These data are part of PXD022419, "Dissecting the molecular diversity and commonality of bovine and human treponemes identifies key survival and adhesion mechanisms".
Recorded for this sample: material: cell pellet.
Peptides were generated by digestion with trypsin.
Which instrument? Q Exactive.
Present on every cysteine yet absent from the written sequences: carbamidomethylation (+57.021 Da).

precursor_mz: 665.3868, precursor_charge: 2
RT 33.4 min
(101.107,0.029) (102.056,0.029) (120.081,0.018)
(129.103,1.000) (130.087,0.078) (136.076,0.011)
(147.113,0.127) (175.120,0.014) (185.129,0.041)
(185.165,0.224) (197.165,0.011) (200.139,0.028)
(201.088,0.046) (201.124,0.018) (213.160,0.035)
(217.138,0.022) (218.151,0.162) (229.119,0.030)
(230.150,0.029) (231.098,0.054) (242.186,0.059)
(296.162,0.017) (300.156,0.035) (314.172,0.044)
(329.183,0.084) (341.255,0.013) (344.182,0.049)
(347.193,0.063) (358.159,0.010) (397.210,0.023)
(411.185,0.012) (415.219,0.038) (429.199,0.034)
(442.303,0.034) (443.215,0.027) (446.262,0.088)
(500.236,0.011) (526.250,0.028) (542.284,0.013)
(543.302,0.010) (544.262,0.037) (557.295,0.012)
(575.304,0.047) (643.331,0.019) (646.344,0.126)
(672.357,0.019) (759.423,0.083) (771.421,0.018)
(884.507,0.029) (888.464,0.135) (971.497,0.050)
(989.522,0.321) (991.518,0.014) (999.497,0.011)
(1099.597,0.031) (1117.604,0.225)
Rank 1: VLKTEIAEVEAK
Confidence: 0.99
Could also be: -
Modifications: none
Bonds covered: 10 of 11
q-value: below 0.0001
Protein match: Serine--tRNA ligase (serS, A0A0B7GRK3)
Location: 80-91
Order not shown by the fragments: V1-L2
Identified fragments: imm K at 101.11, imm E at 102.06, y1-H2O at 129.10, y1-NH3 at 130.09, y1 at 147.11, internal IA at 185.13, a2 at 185.17, y2-H2O at 200.14, internal AE at 201.09, y2-NH3 at 201.12, b2 at 213.16, y2 at 218.15, internal EV at 229.12, internal KT at 230.15, internal TE at 231.10, internal LK at 242.19, internal EIA-H2O at 296.16, internal AEV at 300.16, internal EIA at 314.17, y3-H2O at 329.18, b3 at 341.26, internal TEI at 344.18, y3 at 347.19, internal EVE at 358.16, internal TEIA at 415.22, internal AEVE at 429.20, b4 at 442.30, internal EIAE at 443.22, y4 at 446.26, y5-H2O at 557.30, y5 at 575.30, y6 at 646.34, y7 at 759.42, b8 at 884.51, y8 at 888.46, y9-H2O at 971.50, y9 at 989.52, y10-H2O at 1099.60, y10 at 1117.60